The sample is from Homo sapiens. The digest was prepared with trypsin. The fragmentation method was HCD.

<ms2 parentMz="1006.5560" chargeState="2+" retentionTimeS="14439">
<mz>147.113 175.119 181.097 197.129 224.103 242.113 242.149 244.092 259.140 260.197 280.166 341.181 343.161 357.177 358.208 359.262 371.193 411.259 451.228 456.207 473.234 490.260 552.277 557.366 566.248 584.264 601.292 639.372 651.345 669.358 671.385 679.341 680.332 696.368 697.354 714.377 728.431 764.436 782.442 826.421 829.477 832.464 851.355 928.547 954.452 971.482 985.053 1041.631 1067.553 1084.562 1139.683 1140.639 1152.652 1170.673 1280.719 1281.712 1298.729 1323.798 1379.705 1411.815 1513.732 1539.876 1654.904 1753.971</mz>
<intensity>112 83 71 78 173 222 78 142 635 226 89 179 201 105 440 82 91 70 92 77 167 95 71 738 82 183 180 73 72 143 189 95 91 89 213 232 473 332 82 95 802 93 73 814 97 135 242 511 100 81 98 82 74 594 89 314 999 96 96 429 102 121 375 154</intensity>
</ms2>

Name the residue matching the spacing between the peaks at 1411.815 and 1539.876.
Subtraction gives 128.061, which matches the residue mass of glutamine (Q) (128.059).

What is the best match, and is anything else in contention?
[+43.0058]-SKVDQIQEIVTGNPTVIK (probable); else SK[+43.0058]VDQIQEIVTGNPTVIK (unlikely)
The doubt is over which residue is modified.

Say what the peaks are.
147.113: y1; 242.113: b2-NH3; 242.149: int QI; 244.092: int DQ; 259.140: b2; 260.197: y2; 341.181: b3-NH3; 343.161: int VDQ; 357.177: int DQI; 358.208: b3; 359.262: y3; 371.193: int IQE; 411.259: int PTVI; 456.207: b4-NH3; 473.234: b4; 557.366: y5; 584.264: b5-NH3; 601.292: b5; 696.368: b6-H2O; 697.354: b6-NH3; 714.377: b6; 728.431: y7; 829.477: y8; 928.547: y9; 954.452: b8-NH3; 971.482: b8; 1041.631: y10; 1084.562: b9; 1152.652: y11-H2O; 1170.673: y11; 1280.719: y12-H2O; 1281.712: y12-NH3; 1298.729: y12; 1411.815: y13; 1539.876: y14; 1654.904: y15; 1753.971: y16

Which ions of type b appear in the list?
b2, b3, b4, b5, b6, b8 and b9.

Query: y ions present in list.
y1, y2, y3, y5, y7, y8, y9, y10, y11, y12, y13, y14, y15 and y16.